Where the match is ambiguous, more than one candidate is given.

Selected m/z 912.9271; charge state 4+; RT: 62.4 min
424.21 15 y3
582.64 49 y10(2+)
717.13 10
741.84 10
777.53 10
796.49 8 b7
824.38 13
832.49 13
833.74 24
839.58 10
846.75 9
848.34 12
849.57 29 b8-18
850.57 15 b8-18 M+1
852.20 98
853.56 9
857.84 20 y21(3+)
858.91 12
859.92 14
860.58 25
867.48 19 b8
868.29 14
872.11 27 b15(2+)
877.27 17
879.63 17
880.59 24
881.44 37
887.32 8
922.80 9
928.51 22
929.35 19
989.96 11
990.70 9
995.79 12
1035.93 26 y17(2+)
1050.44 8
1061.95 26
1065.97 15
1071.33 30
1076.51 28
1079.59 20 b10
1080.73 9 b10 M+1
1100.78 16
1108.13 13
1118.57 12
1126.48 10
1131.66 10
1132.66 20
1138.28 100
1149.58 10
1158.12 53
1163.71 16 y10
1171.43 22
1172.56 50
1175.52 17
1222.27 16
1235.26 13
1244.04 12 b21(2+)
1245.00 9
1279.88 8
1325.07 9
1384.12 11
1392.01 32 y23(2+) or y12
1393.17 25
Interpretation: HTTVNENAPDQKDEYELLC(+57.02)LDGSRQPVDNYK (confidence 90%)
Formula: C154H238N44O57S | Monoisotopic mass: 3647.6798 Da | Error: -0.1 ppm | Intensity explained: 23% | Bonds covered: 7 of 30 | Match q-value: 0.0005 | Measured neutral mass: 3647.679 Da | Stretches of unproven order: H1-N7, P9-D10, Q11-E14, E16-D21, G22-D28, N29-K31

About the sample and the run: Sample organism: Gallus gallus. Peptides were produced with trypsin as the protease. The experiment used LTQ Orbitrap Velos as its mass spectrometer. Fragments were measured at unit resolution, so match them within 0.5 m/z.